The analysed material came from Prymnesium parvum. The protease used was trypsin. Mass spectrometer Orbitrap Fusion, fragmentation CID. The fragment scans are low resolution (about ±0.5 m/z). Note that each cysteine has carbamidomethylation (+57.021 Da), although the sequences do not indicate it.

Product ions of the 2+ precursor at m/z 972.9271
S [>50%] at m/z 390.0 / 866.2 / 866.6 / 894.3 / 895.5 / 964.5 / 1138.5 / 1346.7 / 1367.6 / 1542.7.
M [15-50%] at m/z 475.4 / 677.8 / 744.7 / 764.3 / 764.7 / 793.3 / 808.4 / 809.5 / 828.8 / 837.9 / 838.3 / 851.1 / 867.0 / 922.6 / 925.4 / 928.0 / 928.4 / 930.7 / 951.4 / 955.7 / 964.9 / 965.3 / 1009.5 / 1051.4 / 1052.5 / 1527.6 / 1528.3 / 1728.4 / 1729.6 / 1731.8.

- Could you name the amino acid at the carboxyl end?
  Lysine (K).

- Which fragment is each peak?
  475.4: y4, 793.3: y7, 894.3: y8, 1009.5: y9, 764.3: y13^2, 866.2: y15^2, 922.6: y16^2, 808.4: b7, 1051.4: b9

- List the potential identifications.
  TLGFCNDKDTSCAAWAK
Certainty: 0.99

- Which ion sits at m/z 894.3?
  For m/z 894.3, the assignment is y8: the last 8 residues (TSCAAWAK), charge 1+.

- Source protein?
  ShKT domain-containing protein (AB1Y20_010548, A0AB34IRD8), residues 20 to 36.